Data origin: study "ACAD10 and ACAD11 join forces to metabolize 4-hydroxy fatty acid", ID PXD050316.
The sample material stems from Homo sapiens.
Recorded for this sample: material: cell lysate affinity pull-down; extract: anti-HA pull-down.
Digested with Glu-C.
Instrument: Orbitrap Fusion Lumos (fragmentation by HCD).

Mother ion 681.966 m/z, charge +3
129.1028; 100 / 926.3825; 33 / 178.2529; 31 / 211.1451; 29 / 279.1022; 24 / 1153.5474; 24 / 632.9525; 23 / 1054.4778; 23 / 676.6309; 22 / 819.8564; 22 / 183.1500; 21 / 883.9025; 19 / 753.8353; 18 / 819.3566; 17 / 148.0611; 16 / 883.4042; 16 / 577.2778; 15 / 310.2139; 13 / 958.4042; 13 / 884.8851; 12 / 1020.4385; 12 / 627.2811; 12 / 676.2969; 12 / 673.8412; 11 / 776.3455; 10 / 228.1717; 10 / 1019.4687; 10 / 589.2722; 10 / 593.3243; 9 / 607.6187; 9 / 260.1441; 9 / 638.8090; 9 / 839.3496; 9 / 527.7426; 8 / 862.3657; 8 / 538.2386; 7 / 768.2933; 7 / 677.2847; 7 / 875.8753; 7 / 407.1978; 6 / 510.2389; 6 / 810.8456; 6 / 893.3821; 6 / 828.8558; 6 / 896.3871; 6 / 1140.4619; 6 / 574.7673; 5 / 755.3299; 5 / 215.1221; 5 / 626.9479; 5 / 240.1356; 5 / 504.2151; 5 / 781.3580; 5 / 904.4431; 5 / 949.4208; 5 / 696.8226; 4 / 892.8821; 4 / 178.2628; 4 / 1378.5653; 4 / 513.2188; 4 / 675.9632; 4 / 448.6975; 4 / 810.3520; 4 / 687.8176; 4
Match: KMQC(+57.02)EVKDEKDDMKME
Confidence: 0.99
Mods: carbamidomethylation on C4
Share of listed intensity explained: 39%
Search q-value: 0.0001
Organism: Homo sapiens
Neutral mass: 2042.876 Da
Stretches of unproven order: C4-V6
Fragment ions: 279.1022 (y(2)+), 676.6309 (precursor-NH3+++ 13C), 819.8564 (b(13)++ 13C), 883.9025 (b(14)++ 13C), 753.8353 (b(12)++), 819.3566 (b(13)++), 148.0611 (y(1)+), 883.4042 (b(14)++), 958.4042 (y(15)++), 676.2969 (precursor-NH3+++), 776.3455 (b(6)+), 1019.4687 (b(8)+), 260.1441 (b(2)+), 638.8090 (b(10)++), 538.2386 (y(4)+), 768.2933 (y(6)+), 407.1978 (y(3)+), 510.2389 (b(8)++), 810.8456 (b(13)-NH3++), 893.3821 (y(14)++ 13C), 828.8558 (y(13)++), 896.3871 (y(7)+), 1140.4619 (y(9)+), 504.2151 (y(8)-H2O++), 904.4431 (b(7)+), 892.8821 (y(14)++), 513.2188 (y(8)++), 675.9632 (precursor-H2O+++), 448.6975 (y(7)++), 810.3520 (b(13)-H2O++)